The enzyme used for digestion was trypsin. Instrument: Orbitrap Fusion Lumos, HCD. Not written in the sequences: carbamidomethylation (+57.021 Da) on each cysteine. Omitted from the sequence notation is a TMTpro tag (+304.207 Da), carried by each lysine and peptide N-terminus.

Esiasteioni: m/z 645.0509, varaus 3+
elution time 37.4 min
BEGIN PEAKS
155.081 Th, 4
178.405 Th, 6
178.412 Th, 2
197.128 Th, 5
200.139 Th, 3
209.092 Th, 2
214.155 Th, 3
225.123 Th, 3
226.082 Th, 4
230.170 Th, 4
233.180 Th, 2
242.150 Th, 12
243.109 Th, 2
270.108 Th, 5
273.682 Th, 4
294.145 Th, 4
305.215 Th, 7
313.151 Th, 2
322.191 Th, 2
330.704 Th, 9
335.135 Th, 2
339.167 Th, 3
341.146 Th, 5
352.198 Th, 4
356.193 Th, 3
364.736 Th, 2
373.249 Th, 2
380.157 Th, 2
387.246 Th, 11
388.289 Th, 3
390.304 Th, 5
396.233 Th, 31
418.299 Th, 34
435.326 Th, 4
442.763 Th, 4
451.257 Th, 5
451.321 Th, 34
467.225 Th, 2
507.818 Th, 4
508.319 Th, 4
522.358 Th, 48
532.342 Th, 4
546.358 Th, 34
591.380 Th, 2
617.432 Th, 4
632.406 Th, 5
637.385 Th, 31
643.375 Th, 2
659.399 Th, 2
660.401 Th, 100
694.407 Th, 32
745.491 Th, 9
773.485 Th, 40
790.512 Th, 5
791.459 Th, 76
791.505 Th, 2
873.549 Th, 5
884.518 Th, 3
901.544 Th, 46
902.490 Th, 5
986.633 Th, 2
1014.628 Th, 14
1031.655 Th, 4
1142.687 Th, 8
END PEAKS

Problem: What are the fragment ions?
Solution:
451.321 y1
522.358 y2
637.385 y3
694.407 y4
791.459 y5
396.233 y5(2+)
418.299 b1
546.358 b2
660.401 b3
773.485 b4
901.544 b5
1014.628 b6
1142.687 b7
902.490 y6-NH3
643.375 b3-NH3
884.518 b5-NH3
390.304 a1
632.406 a3
745.491 a4
873.549 a5
986.633 a6
155.081 int. PG
214.155 int. LQ-CO
242.150 int. LQ
243.109 int. QN
270.108 int. PGN[Deamidated]
341.146 int. PGN[Deamidated]A
356.193 int. QNL
305.215 cleaved tag

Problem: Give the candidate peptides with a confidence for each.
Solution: LQNLQLQPGN[Deamidated]AK
Est. probability: 99%

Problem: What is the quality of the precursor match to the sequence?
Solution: Error +1.0 ppm vs. calculated m/z 645.0503.

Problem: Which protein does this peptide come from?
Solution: Sterol carrier protein 2 (SCP2, P22307), residues 535 to 546.

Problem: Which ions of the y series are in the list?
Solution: y1, y2, y3, y4 and y5.